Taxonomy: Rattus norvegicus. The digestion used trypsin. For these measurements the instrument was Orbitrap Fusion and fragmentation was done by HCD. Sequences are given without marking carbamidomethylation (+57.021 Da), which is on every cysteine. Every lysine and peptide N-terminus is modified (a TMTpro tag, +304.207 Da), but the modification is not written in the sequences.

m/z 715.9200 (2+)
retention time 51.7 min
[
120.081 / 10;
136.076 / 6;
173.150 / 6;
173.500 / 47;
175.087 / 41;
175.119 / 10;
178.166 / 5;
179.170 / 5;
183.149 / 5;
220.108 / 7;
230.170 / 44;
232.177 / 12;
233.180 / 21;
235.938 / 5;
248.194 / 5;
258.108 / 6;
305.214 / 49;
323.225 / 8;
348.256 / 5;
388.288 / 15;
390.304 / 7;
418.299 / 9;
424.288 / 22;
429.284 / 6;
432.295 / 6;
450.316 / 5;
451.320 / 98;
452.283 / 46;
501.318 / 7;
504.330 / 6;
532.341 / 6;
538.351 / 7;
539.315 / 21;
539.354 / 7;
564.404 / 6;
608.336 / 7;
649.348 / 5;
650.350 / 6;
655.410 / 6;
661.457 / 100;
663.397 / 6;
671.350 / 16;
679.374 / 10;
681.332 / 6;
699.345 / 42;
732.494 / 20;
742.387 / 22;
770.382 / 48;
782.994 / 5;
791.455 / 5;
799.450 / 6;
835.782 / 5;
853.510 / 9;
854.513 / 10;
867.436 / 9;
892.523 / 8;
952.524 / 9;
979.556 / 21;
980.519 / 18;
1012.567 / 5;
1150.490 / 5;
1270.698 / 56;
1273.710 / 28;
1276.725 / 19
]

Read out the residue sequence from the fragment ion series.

The precursor m/z of 715.9200 at charge 2+ translates to a neutral mass of 1429.825 Da.

y series, C-terminal residue first, counted from water plus a proton (19.018):
y1 451.320: +432.302 = K(+304.21)
y2 564.404: +113.084 = L/I
y3 661.457: +97.053 = P
y4 732.494: +71.037 = A
y5 892.523: +160.029 = C(+57.02)
y6 979.556: +87.033 = S
Interval from the last y ion to the full peptide (MH+): 451.28 = F with the terminal +304.21

With a proton (1.007) as the starting point, the b ladder from the N-terminus reads:
b1 452.283: +451.276 = F with the terminal +304.21
b2 539.315: +87.032 = S
b3 699.345: +160.030 = C(+57.02)
b4 770.382: +71.037 = A
b5 867.436: +97.054 = P
b6 980.519: +113.083 = L/I
MH+ less water exceeds the last b ion by 432.30, corresponding to K(+304.21)

matched_peptide = FSCAPIK; calculated_mass = 1429.825 Da. The steps do not tell L from I, so the letters chosen there are not shown by the ladders.

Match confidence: 0.90
Alternative assignments: FSCAPLK (confidence 0.05)
Annotated peaks, taking the likeliest candidate: 451.320 y1+, 564.404 y2+, 661.457 y3+, 732.494 y4+, 892.523 y5+, 979.556 y6+, 452.283 b1+, 539.315 b2+, 699.345 b3+, 770.382 b4+, 867.436 b5+, 980.519 b6+, 681.332 b3-H2O+, 424.288 a1+, 671.350 a3+, 742.387 a4+, 952.524 a6+, 120.081 imm. F, 305.214 tag ion